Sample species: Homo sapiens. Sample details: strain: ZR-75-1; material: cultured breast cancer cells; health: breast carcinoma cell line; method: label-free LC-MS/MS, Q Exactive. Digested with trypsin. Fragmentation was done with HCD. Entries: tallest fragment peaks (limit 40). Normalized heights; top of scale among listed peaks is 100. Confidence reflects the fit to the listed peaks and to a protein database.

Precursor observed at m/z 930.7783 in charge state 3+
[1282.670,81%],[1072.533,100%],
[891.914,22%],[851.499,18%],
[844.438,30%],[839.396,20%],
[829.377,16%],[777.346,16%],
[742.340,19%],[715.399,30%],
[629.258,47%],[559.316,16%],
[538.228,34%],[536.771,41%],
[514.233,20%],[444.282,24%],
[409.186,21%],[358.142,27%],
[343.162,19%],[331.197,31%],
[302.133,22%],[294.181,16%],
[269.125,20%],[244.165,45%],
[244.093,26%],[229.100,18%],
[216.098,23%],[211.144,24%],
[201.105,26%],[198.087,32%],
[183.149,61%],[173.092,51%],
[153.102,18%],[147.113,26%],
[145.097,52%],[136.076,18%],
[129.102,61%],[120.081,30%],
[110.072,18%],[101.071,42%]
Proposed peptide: TAEEM[Oxidation]KATESGAQSAPLPMEGVDISPK (confidence 90%)
Elemental formula: C116H192N30O45S2 | Mass error: +1.1 ppm | Share of listed intensity explained: 74% | Bond coverage: 11 of 26 | Measured neutral mass: 2789.313 Da | Order taken from the database: T1-A2, E4-A7, T8-A15, P16-L17, P18-M19, G21-D23
Peak labels:
147.113  y1
244.165  y2
331.197  y3
444.282  y4
715.399  y7
844.438  y8
1072.533  y10
536.771  y10 2+
1282.670  y12
173.092  b2
302.133  b3
777.346  b7
129.102  y1-H2O
145.097  a2
183.149  internal PL-CO
198.087  internal QS-H2O
201.105  internal PM-CO
211.144  internal PL
216.098  internal QS
229.100  internal PM
358.142  internal PME
514.233  internal PMEGV
629.258  internal PMEGVD
101.071  Imm-Q